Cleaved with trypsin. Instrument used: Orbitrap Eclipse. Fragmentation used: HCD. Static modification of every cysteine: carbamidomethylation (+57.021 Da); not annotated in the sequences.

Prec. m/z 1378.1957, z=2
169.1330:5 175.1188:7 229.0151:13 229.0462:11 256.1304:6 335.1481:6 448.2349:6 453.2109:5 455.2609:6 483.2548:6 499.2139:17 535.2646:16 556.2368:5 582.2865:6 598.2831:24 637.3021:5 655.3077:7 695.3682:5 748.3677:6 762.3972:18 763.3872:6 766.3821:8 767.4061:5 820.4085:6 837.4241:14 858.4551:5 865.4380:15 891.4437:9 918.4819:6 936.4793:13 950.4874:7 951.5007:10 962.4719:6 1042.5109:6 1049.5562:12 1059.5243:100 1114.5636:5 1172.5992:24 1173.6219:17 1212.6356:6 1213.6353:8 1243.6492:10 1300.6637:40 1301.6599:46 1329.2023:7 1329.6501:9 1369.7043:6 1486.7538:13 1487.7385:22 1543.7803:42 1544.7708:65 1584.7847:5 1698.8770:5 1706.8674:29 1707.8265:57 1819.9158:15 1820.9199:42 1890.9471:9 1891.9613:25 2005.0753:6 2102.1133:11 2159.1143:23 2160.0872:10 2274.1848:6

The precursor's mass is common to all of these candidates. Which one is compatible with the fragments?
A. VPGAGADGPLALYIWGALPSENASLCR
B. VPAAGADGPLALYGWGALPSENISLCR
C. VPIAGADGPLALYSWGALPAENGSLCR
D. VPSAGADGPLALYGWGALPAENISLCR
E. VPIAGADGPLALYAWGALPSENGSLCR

D, namely VPSAGADGPLALYGWGALPAENISLCR.

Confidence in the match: 99%
Interpreted peaks: 169.1330 [a2], 175.1188 [y1], 256.1304 [int PSA], 335.1481 [y2], 448.2349 [y3], 455.2609 [a6], 483.2548 [b6], 499.2139 [int PSAGAD], 535.2646 [y4], 598.2831 [b7], 637.3021 [b8-H2O], 655.3077 [b8], 762.3972 [y6], 763.3872 [y14-H2O²⁺], 865.4380 [b10], 891.4437 [y7], 918.4819 [b11-H2O], 936.4793 [b11], 962.4719 [y8], 1042.5109 [y9-NH3], 1049.5562 [b12], 1059.5243 [y9], 1172.5992 [y10], 1212.6356 [b13], 1213.6353 [b13 isotope], 1243.6492 [y11], 1300.6637 [y12], 1301.6599 [y12 isotope], 1369.7043 [parent-NH3²⁺], 1486.7538 [y13], 1543.7803 [y14], 1544.7708 [y14 isotope], 1819.9158 [y16], 1890.9471 [y17]